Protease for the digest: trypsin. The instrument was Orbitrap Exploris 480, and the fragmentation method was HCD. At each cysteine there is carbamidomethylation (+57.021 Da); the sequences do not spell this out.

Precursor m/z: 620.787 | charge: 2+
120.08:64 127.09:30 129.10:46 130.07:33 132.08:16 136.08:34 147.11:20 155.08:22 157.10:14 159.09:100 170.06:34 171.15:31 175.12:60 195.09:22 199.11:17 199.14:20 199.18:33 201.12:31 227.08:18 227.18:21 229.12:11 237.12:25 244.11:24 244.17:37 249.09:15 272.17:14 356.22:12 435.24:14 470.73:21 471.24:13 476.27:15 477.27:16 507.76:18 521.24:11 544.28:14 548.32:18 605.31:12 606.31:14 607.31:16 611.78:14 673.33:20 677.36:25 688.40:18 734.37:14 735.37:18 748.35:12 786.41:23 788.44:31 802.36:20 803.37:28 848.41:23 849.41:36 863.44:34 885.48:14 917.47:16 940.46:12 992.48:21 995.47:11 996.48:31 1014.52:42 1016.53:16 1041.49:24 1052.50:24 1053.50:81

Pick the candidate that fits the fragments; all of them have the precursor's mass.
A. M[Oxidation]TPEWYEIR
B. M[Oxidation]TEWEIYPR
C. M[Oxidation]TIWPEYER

Select B (M[Oxidation]TEWEIYPR).

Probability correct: 99%
Ions assigned:
imm. Y	136.08
imm. W	159.09
y1	175.12
b2	249.09
y2	272.17
y3	435.24
y4	548.32
p-18(2+)	611.78
y5	677.36
y6	863.44
y7	992.48